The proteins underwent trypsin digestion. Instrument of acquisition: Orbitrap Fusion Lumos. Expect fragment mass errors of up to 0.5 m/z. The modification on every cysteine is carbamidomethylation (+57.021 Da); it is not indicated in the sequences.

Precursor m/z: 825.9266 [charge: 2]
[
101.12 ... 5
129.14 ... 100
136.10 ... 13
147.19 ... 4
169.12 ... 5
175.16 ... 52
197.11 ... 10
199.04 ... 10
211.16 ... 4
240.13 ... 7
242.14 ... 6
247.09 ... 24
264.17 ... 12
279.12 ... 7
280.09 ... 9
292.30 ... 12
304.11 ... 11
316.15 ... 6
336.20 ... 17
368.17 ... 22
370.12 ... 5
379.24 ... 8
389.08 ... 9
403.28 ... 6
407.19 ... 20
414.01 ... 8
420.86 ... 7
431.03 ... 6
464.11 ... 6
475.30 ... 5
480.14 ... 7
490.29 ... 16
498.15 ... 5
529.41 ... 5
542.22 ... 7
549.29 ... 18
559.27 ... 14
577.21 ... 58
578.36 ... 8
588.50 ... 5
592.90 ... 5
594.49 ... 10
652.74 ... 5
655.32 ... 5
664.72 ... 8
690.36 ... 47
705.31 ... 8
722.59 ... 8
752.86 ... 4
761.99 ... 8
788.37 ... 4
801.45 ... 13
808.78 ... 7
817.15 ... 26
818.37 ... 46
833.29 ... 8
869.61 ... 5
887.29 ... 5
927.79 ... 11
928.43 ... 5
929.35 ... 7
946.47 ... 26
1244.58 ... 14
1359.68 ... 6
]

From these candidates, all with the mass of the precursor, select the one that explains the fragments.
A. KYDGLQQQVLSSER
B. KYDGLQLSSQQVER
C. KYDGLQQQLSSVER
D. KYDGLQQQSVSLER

Option: C; peptide: KYDGLQQQLSSVER. b and y ions that find a matching peak: 15 for A, 15 for B, 17 for C and 15 for D.

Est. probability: 0.99
Fragment matches: [(175.16, "y1+"), (304.11, "y2+"), (403.28, "y3+"), (490.29, "y4+"), (690.36, "y6+"), (818.37, "y7+"), (946.47, "y8+"), (594.49, "y10++"), (1244.58, "y11+"), (1359.68, "y12+"), (761.99, "y13++"), (292.30, "b2+"), (407.19, "b3+"), (464.11, "b4+"), (705.31, "b6+"), (833.29, "b7+"), (801.45, "y7-NH3+"), (928.43, "y8-H2O+"), (929.35, "y8-NH3+"), (389.08, "b3-H2O+"), (101.12, "a1+"), (264.17, "a2+"), (379.24, "a3+"), (549.29, "a5+"), (559.27, "b5-H2O+ or y5-H2O+"), (577.21, "y5+ or b5+"), (817.15, "p-H2O++"), (136.10, "immonium Y")]